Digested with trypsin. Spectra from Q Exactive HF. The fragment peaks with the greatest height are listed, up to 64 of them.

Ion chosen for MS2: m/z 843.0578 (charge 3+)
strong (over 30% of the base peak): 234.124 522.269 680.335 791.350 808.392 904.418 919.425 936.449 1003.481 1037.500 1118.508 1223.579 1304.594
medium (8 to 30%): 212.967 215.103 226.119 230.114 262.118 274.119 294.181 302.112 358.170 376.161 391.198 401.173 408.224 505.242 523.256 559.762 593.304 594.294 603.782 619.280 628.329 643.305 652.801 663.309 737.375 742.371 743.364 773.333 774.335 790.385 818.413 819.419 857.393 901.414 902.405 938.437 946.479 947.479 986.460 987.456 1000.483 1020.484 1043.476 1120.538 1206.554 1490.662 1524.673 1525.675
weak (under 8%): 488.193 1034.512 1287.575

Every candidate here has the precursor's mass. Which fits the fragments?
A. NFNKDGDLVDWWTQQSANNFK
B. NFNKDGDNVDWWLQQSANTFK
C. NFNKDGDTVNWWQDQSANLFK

A, NFNKDGDLVDWWTQQSANNFK. Looking at matched b and y ions, we get 20 for A, 4 for B and 5 for C.

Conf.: very high
Labelled peaks: 215.103 -> int VD, 230.114 -> int TQ, 234.124 -> a2, 262.118 -> b2, 274.119 -> int DW-CO, 294.181 -> y2, 302.112 -> int DW, 358.170 -> int NKD, 376.161 -> b3, 391.198 -> y3-NH3, 408.224 -> y3, 488.193 -> int DWW, 505.242 -> y4-NH3, 522.269 -> y4, 559.762 -> b10++, 593.304 -> y5, 603.782 -> y10-NH3++, 619.280 -> b5, 652.801 -> b11++, 663.309 -> y6-NH3, 680.335 -> y6, 790.385 -> y7-H2O, 808.392 -> y7, 904.418 -> b8, 919.425 -> y8-NH3, 936.449 -> y8, 986.460 -> b9-NH3, 987.456 -> b9-NH3 M+1, 1003.481 -> b9, 1020.484 -> y9-NH3, 1037.500 -> y9, 1118.508 -> b10, 1206.554 -> y10-NH3, 1223.579 -> y10, 1287.575 -> b11-NH3, 1304.594 -> b11, 1490.662 -> b12, 1524.673 -> y12, 1525.675 -> y12 M+1